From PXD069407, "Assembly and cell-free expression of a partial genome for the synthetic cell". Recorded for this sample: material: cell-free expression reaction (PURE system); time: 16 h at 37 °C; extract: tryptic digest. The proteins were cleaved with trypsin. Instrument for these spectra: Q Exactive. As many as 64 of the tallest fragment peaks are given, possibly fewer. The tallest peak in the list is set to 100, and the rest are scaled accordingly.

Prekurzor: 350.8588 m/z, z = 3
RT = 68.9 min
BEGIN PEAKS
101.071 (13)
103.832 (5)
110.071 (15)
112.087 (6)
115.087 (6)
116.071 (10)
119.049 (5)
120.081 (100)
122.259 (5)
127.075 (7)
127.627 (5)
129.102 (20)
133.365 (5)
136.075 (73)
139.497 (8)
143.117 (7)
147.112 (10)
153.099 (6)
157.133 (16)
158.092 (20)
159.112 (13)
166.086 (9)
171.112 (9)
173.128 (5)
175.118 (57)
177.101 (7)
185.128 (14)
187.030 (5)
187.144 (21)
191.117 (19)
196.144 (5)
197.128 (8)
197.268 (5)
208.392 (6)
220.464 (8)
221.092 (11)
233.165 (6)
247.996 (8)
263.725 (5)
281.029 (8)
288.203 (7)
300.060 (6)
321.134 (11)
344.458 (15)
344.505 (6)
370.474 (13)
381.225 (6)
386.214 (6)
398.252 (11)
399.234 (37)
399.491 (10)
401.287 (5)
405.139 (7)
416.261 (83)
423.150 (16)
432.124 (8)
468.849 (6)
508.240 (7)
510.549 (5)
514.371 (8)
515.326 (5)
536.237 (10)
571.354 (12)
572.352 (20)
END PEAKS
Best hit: LSDYGVQLR (confidence 99%)
PTMs: none
Cleavages seen: 5 of 8
Order not shown by the fragments: L1-Y4
What each peak is: 416.261 -> y3+ | 136.075 -> Imm-Y | 175.118 -> y1+ | 399.234 -> y3-NH3+ | 158.092 -> y1-NH3+ | 572.352 -> y5+ | 423.150 -> int SDYG | 101.071 -> Imm-Q | 398.252 -> y3-H2O+ | 536.237 -> b5+ | 508.240 -> a5+ | 288.203 -> y2+ | 112.087 -> Imm-R-NH3 | 515.326 -> y4+ | 173.128 -> a2+